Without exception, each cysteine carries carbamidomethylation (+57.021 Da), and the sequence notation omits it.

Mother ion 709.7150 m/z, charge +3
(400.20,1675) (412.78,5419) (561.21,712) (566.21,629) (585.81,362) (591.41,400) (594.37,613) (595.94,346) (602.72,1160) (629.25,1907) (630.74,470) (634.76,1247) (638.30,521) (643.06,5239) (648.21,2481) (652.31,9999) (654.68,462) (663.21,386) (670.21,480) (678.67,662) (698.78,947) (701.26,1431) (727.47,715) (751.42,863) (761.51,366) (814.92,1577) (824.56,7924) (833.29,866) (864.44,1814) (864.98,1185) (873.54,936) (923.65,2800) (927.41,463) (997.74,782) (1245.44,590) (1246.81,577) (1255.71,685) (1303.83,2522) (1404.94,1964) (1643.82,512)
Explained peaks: y3 = 400.20 | y6 = 727.47 | y7 = 824.56 | y7 2+ = 412.78 | y8 = 923.65 | y11 2+ = 648.21 | b8 = 833.29 | b11 2+ = 602.72 | b12 = 1303.83 | b12 2+ = 652.31 | b13 2+ = 701.26 | b15 2+ = 814.92 | b16 2+ = 864.44
Hits:
1) ATNDGAFREEIVPVEVPQR [90%]
PTMs: none; Theoretical neutral mass: 2126.0756 Da; Mass error: +22.3 ppm; Explained intensity: 62%; Cleavages seen: 6 of 18; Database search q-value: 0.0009; Taxon: Desulfonema magnum; Order taken from the database: A1-R8, E9-I11, V14-E15, P17-R19

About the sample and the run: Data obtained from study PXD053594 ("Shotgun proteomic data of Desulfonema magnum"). Organism(s): Desulfonema magnum str. Montpellier. Conditions of this sample: material: cells; medium: 4-hydroxybenzoate; extract: whole-cell lysate, in-solution tryptic digest (shotgun). The protease used was trypsin. Data acquired on Bruker Daltonics amaZon series. MS2 resolution: low (0.5 m/z tolerance).